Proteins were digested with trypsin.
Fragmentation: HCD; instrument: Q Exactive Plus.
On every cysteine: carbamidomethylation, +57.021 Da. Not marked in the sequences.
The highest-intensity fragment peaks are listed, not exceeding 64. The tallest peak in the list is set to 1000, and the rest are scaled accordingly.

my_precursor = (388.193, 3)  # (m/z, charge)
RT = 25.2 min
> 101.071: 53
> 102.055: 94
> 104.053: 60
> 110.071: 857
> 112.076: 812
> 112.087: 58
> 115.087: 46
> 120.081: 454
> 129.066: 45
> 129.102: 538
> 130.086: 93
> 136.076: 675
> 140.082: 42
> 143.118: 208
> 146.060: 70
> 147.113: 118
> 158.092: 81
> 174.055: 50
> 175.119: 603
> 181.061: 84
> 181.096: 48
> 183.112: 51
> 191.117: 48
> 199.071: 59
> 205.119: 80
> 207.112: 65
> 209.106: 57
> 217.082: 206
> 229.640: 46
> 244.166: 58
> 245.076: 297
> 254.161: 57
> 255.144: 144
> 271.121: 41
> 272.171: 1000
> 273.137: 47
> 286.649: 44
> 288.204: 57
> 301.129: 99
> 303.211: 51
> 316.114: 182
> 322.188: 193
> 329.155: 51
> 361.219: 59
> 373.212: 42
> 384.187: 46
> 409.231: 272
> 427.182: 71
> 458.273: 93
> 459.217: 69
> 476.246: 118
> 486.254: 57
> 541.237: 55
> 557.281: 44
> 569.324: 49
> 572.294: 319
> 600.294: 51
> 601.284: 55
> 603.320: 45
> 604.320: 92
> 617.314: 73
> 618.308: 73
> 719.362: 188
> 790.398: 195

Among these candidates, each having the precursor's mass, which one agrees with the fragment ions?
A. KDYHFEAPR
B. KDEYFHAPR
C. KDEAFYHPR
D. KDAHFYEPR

C

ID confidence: confident, 99%
Ion assignments: 272.171 (y2); 110.071 (imm H); 136.076 (imm Y); 175.119 (y1); 120.081 (imm F); 572.294 (y4); 245.076 (int(DE)); 409.231 (y3); 217.082 (int(DE-CO)); 790.398 (y6); 719.362 (y5); 316.114 (int(DEA)); 255.144 (y2-NH3); 301.129 (int(YH)); 102.055 (imm E); 158.092 (y1-NH3); 205.119 (y3^2); 427.182 (b4-NH3); 112.087 (imm R-NH3); 254.161 (y2-H2O); 286.649 (y4^2)